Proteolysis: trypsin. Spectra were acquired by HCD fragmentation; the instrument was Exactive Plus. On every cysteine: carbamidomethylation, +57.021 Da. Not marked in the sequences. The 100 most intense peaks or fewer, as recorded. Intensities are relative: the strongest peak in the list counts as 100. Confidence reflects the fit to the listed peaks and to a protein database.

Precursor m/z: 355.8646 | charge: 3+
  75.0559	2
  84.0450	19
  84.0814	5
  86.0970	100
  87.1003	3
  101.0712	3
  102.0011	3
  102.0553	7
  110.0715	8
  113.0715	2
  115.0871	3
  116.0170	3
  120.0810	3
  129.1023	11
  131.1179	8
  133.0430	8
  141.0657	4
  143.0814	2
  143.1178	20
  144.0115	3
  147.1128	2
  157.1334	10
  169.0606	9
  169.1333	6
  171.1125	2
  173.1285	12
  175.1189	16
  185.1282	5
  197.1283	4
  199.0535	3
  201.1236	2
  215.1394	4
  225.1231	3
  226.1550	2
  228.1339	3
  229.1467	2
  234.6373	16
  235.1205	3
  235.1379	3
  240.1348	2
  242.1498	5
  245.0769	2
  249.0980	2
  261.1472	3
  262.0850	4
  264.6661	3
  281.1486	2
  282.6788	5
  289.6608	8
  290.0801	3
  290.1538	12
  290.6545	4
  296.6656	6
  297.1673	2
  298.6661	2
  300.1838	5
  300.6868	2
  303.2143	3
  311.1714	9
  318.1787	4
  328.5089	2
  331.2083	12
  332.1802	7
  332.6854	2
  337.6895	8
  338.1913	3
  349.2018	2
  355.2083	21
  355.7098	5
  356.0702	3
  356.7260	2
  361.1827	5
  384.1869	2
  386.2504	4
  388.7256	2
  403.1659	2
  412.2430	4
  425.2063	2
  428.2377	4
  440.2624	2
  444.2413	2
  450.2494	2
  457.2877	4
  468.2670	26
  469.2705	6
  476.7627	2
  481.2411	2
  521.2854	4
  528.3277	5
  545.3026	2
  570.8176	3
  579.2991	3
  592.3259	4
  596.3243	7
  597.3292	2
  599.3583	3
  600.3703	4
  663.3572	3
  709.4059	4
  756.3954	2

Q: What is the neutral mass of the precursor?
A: Take the m/z, subtract 1.00728, multiply what remains by 3, and you get 1064.572 Da.

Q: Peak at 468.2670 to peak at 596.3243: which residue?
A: Gap: 128.0573 | Match: glutamine (Q) | Residue mass: 128.0586

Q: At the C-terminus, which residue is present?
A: Arginine, R.

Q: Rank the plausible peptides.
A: EGGILQHGVR, 99%

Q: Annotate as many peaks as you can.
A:
- imm E-H2O, 84.0450
- imm L/I, 86.0970
- imm L/I isotope, 87.1003
- imm Q, 101.0712
- a1, 102.0553
- imm H, 110.0715
- internal GI-CO, 143.1178
- b2-H2O, 169.0606
- internal GI, 171.1125
- y1, 175.1189
- internal GGI, 228.1339
- y4++, 234.6373
- y4++ isotope, 235.1379
- internal LQ, 242.1498
- y5-NH3++, 290.1538
- y5-NH3++ isotope, 290.6545
- y5++, 298.6661
- y3, 331.2083
- y8++, 440.2624
- y4, 468.2670
- y4 isotope, 469.2705
- y5-NH3, 579.2991
- y5, 596.3243
- y5 isotope, 597.3292
- y6, 709.4059
Looks chimeric with: CELAAAM(ox)KR [z=3] - b2 290.0801, y2 303.2143, b3 403.1659, y3 450.2494, y4 521.2854, y5 592.3259, y6 663.3572